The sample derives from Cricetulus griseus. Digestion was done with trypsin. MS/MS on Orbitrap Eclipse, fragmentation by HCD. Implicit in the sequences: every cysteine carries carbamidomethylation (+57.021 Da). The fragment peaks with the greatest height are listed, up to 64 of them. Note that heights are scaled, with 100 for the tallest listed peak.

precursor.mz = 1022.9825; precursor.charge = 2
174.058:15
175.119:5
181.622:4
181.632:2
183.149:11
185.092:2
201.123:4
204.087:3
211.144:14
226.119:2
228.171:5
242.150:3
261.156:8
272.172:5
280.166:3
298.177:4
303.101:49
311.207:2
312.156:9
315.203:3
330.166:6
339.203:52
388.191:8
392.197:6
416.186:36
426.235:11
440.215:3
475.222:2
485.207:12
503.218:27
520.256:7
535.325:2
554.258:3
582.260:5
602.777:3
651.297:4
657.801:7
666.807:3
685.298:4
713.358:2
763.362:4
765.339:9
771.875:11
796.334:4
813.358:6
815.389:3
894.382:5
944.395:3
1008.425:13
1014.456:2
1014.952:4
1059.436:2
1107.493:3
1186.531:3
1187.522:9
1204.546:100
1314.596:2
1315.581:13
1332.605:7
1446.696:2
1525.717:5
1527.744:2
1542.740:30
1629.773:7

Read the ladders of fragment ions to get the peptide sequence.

The precursor, m/z 1022.9825 with charge state 2+, has neutral mass 2043.950 Da.

Reading the y ions from the C-terminus, with water plus a proton (19.018) as the start:
y2 261.156: +242.138 = a mass that would fit E + L/I, or K + N
y3 392.197: +131.041 = M
y4 520.256: +128.059 = Q
y5 651.297: +131.041 = M
y6 765.339: +114.042 = N
y7 894.382: +129.043 = E
y8 1008.425: +114.043 = N
y9 1107.493: +99.068 = V
y10 1204.546: +97.053 = P
y11 1332.605: +128.059 = Q
y13 1542.740: +210.135 = a mass that would fit L/I + P
y14 1629.773: +87.033 = S
The whole peptide (MH+) lies 415.18 above the last y ion, matching a gap (residues unknown)

From a start of one proton (1.007), the b ions read from the N-terminal end:
b1 174.058: +173.051 = M with the terminal +42.01
b2 303.101: +129.043 = E
b3 416.186: +113.085 = L/I
b4 503.218: +87.032 = S
b6 713.358: +210.140 = a mass that would fit L/I + P
b ion 1525.717: +812.359 = a gap (residues unknown)

Reading, N- to C-terminus: [+42.0106]-MELS[gap 210.140]QPVNENMQM[gap 242.138] (unresolved stretches are given as masses). Any L could be I.

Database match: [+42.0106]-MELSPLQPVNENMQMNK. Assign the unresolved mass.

210.140 Da is PL, whose residues add up to 210.137.
242.138 Da is NK, whose residues add up to 242.138.
Calculated mass 2043.943 Da; observed 2043.950 Da.

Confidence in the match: confident
Peak assignments: 174.06 is b1, 183.15 is int. PL-28, 185.09 is int. SP, 201.12 is int. LS, 211.14 is int. PL, 226.12 is int. QP, 242.15 is int. LQ, 261.16 is y2, 280.17 is int. LSP-18, 298.18 is int. LSP, 303.10 is b2, 312.16 is int. ELS-18, 330.17 is int. ELS, 339.20 is int. PLQ, 388.19 is a3, 392.20 is y3, 416.19 is b3, 426.24 is int. SPLQ, 440.22 is int. PVNE, 475.22 is a4, 485.21 is b4-18, 503.22 is b4, 520.26 is y4, 535.33 is int. PLQPV, 554.26 is int. PVNEN, 582.26 is b5-18, 602.78 is y10(2+), 651.30 is y5, 657.80 is y11-18(2+), 666.81 is y11(2+), 685.30 is int. PVNENM, 713.36 is b6, 763.36 is y13-17(2+), 765.34 is y6, 771.88 is y13(2+), 815.39 is y14(2+), 894.38 is y7, 1008.43 is y8, 1107.49 is y9, 1186.53 is y10-18, 1187.52 is y10-17, 1204.55 is y10, 1314.60 is y11-18, 1315.58 is y11-17, 1332.61 is y11, 1525.72 is b13, 1542.74 is y13, 1629.77 is y14